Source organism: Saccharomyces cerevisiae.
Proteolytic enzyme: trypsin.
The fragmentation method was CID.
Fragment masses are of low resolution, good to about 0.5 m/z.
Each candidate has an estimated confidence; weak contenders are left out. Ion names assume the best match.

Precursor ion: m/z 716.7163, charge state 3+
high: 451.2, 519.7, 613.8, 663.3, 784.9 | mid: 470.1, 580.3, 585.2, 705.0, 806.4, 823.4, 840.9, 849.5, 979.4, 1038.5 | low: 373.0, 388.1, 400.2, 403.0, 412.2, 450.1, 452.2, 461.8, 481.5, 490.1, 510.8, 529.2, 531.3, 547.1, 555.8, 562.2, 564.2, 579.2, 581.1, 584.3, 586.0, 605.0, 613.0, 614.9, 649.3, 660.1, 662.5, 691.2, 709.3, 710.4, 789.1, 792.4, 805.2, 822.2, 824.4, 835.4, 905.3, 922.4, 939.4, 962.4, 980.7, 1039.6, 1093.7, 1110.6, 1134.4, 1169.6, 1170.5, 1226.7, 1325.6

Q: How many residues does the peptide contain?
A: Residue count: 14.

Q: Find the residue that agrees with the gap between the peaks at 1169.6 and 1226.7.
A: The gap equals 57.1 and corresponds to glycine (G), which has a residue mass of 57.0.

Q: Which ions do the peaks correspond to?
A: y1 (451.2) | y2 (580.3) | y3 (709.3) | y4 (823.4) | y5 (922.4) | y6 (979.4) | y6^2 (490.1) | y7 (1110.6) | y7^2 (555.8) | b3 (564.2) | b5 (792.4) | b6 (939.4) | b6^2 (470.1) | b7 (1038.5) | b7^2 (519.7) | b8 (1169.6) | b8^2 (585.2) | b9 (1226.7) | b9^2 (613.8) | b10 (1325.6) | b10^2 (663.3) | b12^2 (784.9) | b13^2 (849.5) | y2-18 (562.2) | y4-17 (806.4) | y6-17 (962.4) | y1 iso1 (452.2) | y2 iso1 (581.1) | y3 iso1 (710.4) | y4 iso1 (824.4) | b7 iso1 (1039.6) | b8 iso1 (1170.5)

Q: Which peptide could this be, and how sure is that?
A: {"[+304.2054]-STAPMFVMGVNEEK[+304.2054]": "99%"}

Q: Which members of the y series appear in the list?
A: y1, y2, y3, y4, y5, y6 and y7.